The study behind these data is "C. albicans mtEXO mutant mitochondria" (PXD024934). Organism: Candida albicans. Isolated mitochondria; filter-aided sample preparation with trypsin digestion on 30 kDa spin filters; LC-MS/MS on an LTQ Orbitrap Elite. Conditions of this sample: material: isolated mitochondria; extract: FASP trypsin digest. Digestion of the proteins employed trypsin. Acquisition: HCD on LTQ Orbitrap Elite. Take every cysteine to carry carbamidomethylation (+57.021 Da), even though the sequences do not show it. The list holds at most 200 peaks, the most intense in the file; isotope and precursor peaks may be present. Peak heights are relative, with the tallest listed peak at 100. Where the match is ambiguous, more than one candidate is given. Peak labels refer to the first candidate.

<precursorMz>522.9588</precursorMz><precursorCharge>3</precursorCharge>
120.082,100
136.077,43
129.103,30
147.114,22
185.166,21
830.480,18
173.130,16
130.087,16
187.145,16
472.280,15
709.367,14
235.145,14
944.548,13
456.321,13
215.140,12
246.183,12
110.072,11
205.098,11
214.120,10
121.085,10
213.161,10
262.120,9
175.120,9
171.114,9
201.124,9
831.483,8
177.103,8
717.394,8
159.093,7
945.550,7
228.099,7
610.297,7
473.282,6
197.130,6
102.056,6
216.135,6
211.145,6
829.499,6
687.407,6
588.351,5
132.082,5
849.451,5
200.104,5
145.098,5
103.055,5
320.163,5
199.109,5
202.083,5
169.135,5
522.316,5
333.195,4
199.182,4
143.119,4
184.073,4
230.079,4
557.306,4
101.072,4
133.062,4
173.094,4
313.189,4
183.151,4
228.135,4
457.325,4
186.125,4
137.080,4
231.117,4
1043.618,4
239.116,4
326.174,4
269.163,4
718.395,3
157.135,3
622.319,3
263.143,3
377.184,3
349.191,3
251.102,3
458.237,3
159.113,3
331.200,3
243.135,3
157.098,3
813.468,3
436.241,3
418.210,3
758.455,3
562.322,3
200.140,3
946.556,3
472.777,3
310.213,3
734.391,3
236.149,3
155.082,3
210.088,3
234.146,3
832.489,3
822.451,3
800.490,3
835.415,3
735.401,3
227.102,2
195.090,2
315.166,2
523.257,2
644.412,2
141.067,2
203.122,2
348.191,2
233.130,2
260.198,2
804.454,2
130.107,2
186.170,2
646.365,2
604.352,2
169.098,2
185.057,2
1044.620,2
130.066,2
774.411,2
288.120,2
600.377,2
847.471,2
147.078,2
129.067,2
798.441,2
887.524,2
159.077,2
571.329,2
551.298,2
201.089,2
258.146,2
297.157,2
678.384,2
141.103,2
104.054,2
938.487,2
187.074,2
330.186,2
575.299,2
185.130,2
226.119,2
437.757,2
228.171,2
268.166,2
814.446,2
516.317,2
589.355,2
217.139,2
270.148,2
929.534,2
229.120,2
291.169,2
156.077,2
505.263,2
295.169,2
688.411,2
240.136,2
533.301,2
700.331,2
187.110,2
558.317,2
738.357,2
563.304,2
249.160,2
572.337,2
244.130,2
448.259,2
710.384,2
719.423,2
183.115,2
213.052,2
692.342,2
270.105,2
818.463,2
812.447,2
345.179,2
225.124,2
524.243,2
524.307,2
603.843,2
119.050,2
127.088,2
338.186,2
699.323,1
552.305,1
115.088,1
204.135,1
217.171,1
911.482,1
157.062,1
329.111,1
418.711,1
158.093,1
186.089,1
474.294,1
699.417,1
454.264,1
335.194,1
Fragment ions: 147.114 is y1 +K; 246.183 is y2 +V; 472.280 is y4 +PE; 600.377 is y5 +K; 687.407 is y6 +S; 800.490 is y7 +L; 887.524 is y8 +S; 944.548 is y9 +G; 1043.618 is y10 +V; 603.843 is y11++ +Y; 205.098 is b2 +FG; 262.120 is b3 +G; 129.103 is y1-H2O; 130.087 is y1-NH3; 228.171 is y2-H2O; 454.264 is y4-H2O; 177.103 is a2; 214.120 is internal GGV; 226.119 is internal VGS-H2O; 240.136 is internal GSL-H2O; 244.130 is internal VGS; 258.146 is internal GSL; 313.189 is internal SKP; 320.163 is internal GVY; 326.174 is internal PEV; 345.179 is internal GSLS; 377.184 is internal GGVY; 102.056 is imm(E); 120.082 is imm(F); 136.077 is imm(Y); 121.085 is imm(F) isotope; 130.107 is y1-H2O isotope; 137.080 is imm(Y) isotope; 473.282 is y4 isotope; 688.411 is y6 isotope; 945.550 is y9 isotope; 946.556 is y9 2nd isotope; 1044.620 is y10 isotope
Best hit: FGGVYVGSLSKPEVK
Reliability: 99%
Next best: none close
Modified residues: none | Chemical formula: C73H115N17O21 | Calculated monoisotopic mass: 1565.8453 Da | Mass error: +5.9 ppm | Cleavages seen: 12 of 14 | Measured neutral mass: 1565.855 Da | Order not fixed by the main ion series: F1-G2, P12-E13